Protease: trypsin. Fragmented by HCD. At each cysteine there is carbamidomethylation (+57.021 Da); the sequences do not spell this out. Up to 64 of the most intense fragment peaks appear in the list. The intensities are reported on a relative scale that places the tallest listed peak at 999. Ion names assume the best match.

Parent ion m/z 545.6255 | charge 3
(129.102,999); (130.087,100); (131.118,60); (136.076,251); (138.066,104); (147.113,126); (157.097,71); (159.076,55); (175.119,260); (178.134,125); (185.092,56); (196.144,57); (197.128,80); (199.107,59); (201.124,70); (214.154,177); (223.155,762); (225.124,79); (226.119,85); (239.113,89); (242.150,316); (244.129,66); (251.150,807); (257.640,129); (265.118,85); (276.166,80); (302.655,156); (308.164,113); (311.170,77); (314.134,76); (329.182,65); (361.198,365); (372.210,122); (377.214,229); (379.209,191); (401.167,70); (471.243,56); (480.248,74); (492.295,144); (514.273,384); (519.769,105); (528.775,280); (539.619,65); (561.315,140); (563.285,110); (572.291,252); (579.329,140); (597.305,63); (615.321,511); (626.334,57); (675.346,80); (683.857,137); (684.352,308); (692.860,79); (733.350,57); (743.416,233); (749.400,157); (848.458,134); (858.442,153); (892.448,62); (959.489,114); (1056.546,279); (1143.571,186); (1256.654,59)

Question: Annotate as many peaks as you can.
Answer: [(157.097, "SP-CO internal"), (175.119, "y1"), (185.092, "SP internal"), (199.107, "PT internal"), (201.124, "IS internal"), (214.154, "LQ-CO internal"), (223.155, "a2"), (239.113, "TH internal"), (242.150, "LQ internal"), (244.129, "DK internal"), (251.150, "b2"), (257.640, "y4²⁺"), (276.166, "y2"), (308.164, "y5²⁺"), (311.170, "QIS-H2O internal"), (314.134, "PTD internal"), (329.182, "QIS internal"), (361.198, "b3-H2O"), (372.210, "y6²⁺"), (377.214, "y3"), (379.209, "b3"), (401.167, "SPTD internal"), (471.243, "y8-H2O²⁺"), (480.248, "y8²⁺"), (492.295, "b4"), (514.273, "y4"), (519.769, "y9-H2O²⁺"), (528.775, "y9²⁺"), (539.619, "precursor-H2O³⁺"), (561.315, "b5-H2O"), (563.285, "y10-H2O²⁺"), (572.291, "y10²⁺"), (579.329, "b5"), (597.305, "y5-H2O"), (615.321, "y5"), (683.857, "y12-H2O²⁺"), (684.352, "y12-NH3²⁺"), (692.860, "y12²⁺"), (743.416, "y6"), (749.400, "y13²⁺"), (858.442, "y7"), (892.448, "b8"), (959.489, "y8"), (1056.546, "y9"), (1143.571, "y10"), (1256.654, "y11")]

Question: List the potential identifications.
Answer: HLQISPTDKTHTTR (0.99)

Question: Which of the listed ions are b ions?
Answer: b2, b3, b4, b5 and b8.

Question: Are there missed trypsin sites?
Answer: Count: 1. Location: after K9.

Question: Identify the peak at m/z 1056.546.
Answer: That's y9 at m/z 1056.546, in other words the last 9 residues (PTDKTHTTR), charge 1+.

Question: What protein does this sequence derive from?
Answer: Rho GTPase activating protein 12 (EmuJ_000976700, A0A068YBA2), residues 390 to 403.